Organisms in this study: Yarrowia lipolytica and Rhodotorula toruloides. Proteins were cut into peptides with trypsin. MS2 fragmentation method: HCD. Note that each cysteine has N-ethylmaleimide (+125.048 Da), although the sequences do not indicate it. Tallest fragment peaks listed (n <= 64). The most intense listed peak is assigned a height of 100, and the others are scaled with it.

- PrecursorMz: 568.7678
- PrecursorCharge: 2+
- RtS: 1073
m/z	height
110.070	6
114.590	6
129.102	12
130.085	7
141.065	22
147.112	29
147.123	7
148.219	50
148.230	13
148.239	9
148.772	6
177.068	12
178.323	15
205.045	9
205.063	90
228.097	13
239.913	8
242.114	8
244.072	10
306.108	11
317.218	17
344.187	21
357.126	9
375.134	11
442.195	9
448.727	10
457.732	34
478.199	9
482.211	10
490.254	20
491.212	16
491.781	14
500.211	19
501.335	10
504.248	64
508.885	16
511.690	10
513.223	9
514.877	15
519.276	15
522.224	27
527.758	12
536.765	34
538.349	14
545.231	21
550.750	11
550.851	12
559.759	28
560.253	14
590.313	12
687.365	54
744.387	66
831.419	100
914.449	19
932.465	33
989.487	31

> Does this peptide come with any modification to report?
Reportable modification: yes; oxidation on M1.

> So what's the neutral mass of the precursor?
It comes to 1135.521 Da, via (m/z − 1.00728) × 2.

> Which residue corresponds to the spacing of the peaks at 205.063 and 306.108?
The spacing comes out at 101.045. That corresponds to threonine (T), residue mass 101.048.

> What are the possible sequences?
1. M[Oxidation]GTSGPASDAVK, 99%

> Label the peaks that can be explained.
831.419 -> y9 | 205.063 -> b2 | 744.387 -> y8 | 687.365 -> y7 | 457.732 -> y10-H2O(2+) | 536.765 -> precursor-CH4SO(2+) | 932.465 -> y10 | 989.487 -> y11 | 147.112 -> y1 | 559.759 -> precursor-H2O(2+) | 141.065 -> b2-CH4SO | 344.187 -> y7(2+) | 914.449 -> y10-H2O | 317.218 -> y3 | 519.276 -> y5 | 560.253 -> precursor-NH3(2+) | 177.068 -> a2 | 129.102 -> y1-H2O | 590.313 -> y6 | 375.134 -> b4-H2O | 306.108 -> b3 | 442.195 -> int PASDA | 242.114 -> b3-CH4SO | 130.085 -> y1-NH3

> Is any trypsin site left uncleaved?
No.

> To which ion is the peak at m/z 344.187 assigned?
The peak at m/z 344.187 belongs to y7(2+), i.e. the last 7 residues (PASDAVK), charge 2+.

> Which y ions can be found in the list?
y1, y3, y5, y6, y7, y8, y9, y10 and y11.